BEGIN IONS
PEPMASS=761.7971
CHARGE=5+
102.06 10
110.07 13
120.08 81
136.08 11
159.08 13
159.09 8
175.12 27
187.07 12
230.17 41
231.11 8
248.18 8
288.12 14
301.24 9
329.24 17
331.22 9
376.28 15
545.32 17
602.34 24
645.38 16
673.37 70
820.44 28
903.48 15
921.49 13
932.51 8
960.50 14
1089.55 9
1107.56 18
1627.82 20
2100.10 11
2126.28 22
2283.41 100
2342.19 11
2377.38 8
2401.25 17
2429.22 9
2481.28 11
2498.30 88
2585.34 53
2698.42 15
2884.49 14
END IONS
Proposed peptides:
- [TMT6plex]-VTN[Deamidated]GAFTGEISPGMIK[TMT6plex]DC[Carbamidomethyl]GATWVVLGHSERR (confidence 90%)
Mods: a TMT 6/10/11-plex tag on the N-terminus, deamidation on N3, a TMT 6/10/11-plex tag on K16 and carbamidomethylation on C18; Error: -0.0 ppm; From protein: Triosephosphate isomerase (TPI1, P60174); Taxon: Homo sapiens; Precursor neutral mass: 3803.949 Da
Interpreted peaks: 175.12 y1 +R; 331.22 y2 +R; 1627.82 y14; 2100.10 y16 +K[TMT6plex]D; 2401.25 y19 +GMI; 2498.30 y20 +P; 2585.34 y21 +S; 2698.42 y22 +I; 2884.49 y24 +GE; 329.24 b1 +[TMT6plex]-V; 545.32 b3 +TN[Deamidated]; 602.34 b4 +G; 673.37 b5 +A; 820.44 b6 +F; 921.49 b7 +T; 1107.56 b9 +GE; 2481.28 y20-NH3; 903.48 b7-H2O; 960.50 b8-H2O; 1089.55 b9-H2O; 301.24 a1; 645.38 a5; 159.08 TG internal; 187.07 GE internal; 288.12 TGE internal; 102.06 imm E; 110.07 imm H; 120.08 imm F; 159.09 imm W; 230.17 tag ion

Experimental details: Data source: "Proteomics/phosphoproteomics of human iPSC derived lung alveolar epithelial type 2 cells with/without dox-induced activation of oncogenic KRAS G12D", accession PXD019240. Sample from Homo sapiens. Sample conditions: strain: iPSC line with NKX2-1 GFP and SFTPC tdTomato reporters; material: iPSC-derived alveolar epithelial type 2 cells; genotype: doxycycline-inducible KRAS G12D in AAVS1; extract: whole proteome; tmt mix: doxycycline vs vehicle. Proteins were proteolysed with trypsin. Tandem mass spectra were obtained on Q Exactive HF-X. Note that fragments of known charge are reported as if singly charged.